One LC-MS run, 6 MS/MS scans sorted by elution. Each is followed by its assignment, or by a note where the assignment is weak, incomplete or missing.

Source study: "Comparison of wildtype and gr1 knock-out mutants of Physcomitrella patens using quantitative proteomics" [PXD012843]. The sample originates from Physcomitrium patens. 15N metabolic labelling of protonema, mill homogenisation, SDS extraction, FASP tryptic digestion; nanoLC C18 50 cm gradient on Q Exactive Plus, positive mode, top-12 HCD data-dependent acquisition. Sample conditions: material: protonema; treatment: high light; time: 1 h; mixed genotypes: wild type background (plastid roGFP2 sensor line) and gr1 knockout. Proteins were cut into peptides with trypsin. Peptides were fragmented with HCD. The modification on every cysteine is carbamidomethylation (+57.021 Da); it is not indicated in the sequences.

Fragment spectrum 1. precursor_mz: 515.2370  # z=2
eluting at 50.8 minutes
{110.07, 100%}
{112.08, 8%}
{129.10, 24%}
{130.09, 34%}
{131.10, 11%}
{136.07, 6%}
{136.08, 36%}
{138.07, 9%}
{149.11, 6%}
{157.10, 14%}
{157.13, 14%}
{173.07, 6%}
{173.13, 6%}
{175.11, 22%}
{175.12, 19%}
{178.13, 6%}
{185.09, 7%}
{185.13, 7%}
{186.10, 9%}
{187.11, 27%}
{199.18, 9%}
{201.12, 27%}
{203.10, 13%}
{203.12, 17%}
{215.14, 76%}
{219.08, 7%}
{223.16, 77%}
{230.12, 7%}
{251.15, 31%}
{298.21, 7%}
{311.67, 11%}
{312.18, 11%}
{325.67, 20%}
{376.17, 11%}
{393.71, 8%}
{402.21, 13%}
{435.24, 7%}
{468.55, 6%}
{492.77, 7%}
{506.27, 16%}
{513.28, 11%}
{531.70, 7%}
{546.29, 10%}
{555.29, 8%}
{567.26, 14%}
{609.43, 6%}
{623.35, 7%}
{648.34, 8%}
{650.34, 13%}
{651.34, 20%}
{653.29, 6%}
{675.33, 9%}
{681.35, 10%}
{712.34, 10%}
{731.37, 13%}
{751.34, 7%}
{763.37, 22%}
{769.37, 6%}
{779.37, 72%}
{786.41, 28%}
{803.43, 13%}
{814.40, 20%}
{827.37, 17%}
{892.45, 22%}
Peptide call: TTDNYM(ox)IR
Match probability: 30%
Also possible: TTDNYM(ox)LR (prob. 30%)
The sequence fits with Ile and with Leu.
Interpreted peaks (top candidate): immonium Y at 136.08, a2 at 175.11, y1 at 175.12, b2-H2O at 185.09, b2 at 203.10, y3 at 435.24, y5-CH4SO at 648.34, y5 at 712.34, y6-CH4SO at 763.37, y6 at 827.37

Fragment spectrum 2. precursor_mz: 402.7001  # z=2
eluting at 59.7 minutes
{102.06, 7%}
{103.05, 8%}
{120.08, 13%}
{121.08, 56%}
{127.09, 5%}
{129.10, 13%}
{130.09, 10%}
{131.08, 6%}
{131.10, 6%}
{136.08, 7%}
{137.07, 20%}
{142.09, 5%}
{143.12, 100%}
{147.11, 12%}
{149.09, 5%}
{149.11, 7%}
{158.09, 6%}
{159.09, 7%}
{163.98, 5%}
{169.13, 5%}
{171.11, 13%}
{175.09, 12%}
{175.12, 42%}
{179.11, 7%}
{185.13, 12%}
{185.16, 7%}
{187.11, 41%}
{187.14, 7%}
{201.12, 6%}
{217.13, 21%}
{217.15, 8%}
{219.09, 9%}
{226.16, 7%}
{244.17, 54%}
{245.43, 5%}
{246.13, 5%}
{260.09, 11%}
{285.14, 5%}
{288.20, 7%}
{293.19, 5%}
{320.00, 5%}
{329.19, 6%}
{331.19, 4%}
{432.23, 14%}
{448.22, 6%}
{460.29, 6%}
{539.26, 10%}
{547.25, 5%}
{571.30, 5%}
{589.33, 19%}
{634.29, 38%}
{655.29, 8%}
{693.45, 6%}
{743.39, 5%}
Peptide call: GLSDGMPK
Match probability: 90%
Interpreted peaks: y1-H2O at 129.10, y1-NH3 at 130.09, a2 at 143.12, y1 at 147.11, b2 at 171.11, y2-H2O at 226.16, y2 at 244.17, internal SDG at 260.09, y4 at 432.23, y6 at 634.29

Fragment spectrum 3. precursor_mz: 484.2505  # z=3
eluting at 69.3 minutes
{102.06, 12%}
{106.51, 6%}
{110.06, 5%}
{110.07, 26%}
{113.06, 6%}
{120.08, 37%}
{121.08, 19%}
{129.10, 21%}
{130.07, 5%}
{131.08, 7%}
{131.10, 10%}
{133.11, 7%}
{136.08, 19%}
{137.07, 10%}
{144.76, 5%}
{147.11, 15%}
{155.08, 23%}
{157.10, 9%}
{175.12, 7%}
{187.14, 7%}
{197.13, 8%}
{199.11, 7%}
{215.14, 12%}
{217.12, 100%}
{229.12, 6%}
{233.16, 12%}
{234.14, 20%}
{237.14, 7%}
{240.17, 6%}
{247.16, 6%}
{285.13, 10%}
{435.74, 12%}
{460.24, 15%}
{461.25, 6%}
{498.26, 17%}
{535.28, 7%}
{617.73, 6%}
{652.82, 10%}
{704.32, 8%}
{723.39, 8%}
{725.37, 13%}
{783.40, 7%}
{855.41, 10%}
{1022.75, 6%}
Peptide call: LFHHVLEDPESK
Match probability: 80%
Interpreted peaks: immonium E at 102.06, immonium H at 110.07, immonium F at 120.08, y1-H2O at 129.10, y1 at 147.11, y2-NH3 at 217.12, a2 at 233.16, y2 at 234.14, internal HV at 237.14, internal FH at 285.13, y4 at 460.24, b4 at 535.28, b11++ at 652.82

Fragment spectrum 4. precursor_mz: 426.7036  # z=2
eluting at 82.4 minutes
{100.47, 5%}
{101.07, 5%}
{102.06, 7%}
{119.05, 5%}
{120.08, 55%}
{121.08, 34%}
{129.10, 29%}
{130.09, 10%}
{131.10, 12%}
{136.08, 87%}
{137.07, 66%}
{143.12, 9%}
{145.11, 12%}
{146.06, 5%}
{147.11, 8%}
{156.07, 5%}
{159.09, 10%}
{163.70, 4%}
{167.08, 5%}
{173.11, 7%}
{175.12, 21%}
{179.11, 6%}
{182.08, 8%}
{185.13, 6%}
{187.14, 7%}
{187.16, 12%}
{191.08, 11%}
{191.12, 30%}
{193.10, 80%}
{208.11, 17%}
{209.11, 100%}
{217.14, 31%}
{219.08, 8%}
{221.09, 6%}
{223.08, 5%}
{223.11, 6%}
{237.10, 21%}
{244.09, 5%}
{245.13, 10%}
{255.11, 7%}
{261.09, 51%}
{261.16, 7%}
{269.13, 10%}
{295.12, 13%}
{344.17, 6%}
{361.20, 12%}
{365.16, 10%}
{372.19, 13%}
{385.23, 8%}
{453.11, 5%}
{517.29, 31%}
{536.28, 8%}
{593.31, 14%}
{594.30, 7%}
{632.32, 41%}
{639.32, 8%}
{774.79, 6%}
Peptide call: GYDGVWR
Match probability: 50%
Interpreted peaks: immonium Y at 136.08, immonium W at 159.09, y1 at 175.12, a2 at 193.10, b2 at 221.09, y2-NH3 at 344.17, y2 at 361.20, y4 at 517.29, y5 at 632.32

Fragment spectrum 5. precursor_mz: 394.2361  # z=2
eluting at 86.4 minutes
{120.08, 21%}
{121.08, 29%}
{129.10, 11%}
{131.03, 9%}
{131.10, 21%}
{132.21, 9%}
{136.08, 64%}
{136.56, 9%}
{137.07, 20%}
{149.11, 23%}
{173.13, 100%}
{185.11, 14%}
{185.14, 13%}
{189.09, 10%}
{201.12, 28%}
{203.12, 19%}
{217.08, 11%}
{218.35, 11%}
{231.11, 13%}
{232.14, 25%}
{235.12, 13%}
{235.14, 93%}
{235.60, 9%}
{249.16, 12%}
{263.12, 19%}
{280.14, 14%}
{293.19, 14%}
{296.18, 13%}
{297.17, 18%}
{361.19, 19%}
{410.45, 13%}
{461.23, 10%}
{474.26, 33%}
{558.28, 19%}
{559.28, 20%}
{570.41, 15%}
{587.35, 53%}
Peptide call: LSLLEGR
Match probability: 45%
Also possible: SLIIGER (prob. 25%)
Different peptides fit this precursor.
Interpreted peaks (top candidate): a2 at 173.13, b2 at 201.12, y2 at 232.14, y3 at 361.19, y4 at 474.26, y5 at 587.35

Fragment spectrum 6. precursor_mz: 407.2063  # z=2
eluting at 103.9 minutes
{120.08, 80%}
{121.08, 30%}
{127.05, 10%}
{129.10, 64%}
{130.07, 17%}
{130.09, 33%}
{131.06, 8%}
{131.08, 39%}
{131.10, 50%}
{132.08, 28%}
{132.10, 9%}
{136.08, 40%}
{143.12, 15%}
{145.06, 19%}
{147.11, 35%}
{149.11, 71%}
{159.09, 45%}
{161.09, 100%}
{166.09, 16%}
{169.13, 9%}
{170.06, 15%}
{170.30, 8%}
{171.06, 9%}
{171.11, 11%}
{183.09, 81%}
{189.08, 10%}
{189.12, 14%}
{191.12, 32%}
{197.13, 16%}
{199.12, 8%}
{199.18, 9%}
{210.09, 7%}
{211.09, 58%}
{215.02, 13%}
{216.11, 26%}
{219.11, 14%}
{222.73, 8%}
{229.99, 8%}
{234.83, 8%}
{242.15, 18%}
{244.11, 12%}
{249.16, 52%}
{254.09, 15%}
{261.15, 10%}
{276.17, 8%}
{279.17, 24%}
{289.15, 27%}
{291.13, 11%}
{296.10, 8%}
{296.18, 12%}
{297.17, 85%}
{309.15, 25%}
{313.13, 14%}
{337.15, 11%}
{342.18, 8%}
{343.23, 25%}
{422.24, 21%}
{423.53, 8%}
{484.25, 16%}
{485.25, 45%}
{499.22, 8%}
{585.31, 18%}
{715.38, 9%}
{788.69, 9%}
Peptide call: no reliable match